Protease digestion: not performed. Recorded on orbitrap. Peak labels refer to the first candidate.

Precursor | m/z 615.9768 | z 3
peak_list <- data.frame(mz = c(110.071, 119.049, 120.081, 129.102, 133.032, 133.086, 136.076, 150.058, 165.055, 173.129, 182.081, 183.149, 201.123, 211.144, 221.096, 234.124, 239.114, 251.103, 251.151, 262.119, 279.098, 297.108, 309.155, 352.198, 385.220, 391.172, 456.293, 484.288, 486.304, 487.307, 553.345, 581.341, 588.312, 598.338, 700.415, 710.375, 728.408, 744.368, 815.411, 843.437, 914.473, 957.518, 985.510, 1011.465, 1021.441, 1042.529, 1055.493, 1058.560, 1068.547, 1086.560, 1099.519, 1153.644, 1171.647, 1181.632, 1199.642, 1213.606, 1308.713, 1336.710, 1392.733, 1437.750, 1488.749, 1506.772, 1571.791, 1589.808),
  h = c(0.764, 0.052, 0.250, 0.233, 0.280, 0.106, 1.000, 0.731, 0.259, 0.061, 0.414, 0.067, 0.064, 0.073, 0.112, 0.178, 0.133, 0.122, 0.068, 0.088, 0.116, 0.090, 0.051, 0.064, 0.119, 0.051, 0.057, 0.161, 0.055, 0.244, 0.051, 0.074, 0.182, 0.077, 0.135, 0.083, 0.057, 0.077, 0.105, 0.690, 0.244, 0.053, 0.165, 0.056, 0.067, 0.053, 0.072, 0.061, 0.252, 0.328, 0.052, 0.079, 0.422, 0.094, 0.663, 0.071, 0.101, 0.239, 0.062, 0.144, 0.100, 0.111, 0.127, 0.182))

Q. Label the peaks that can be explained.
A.
110.071	imm. H
120.081	imm. F
150.058	y1
201.123	a2
221.096	y2
239.114	HT internal
251.151	LH internal
352.198	TLH internal
385.220	b3
456.293	a4
484.288	b4
553.345	a5
581.341	b5
700.415	a6
710.375	b13-H2O²⁺
728.408	b6
843.437	b7
914.473	b8
957.518	a9
985.510	b9
1058.560	a10
1068.547	b10-H2O
1086.560	b10
1171.647	a11
1181.632	b11-H2O
1199.642	b11
1308.713	a12
1336.710	b12
1437.750	b13
1506.772	b14-H2O

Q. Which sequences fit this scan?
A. VERVPFDAATLHTSTAM (confidence 0.99)

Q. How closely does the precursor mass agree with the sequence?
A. Against the calculated m/z of 615.9770, the error is -0.3 ppm.

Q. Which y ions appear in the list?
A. y1 and y2.

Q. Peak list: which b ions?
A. b3, b4, b5, b6, b7, b8, b9, b10, b11, b12 and b13.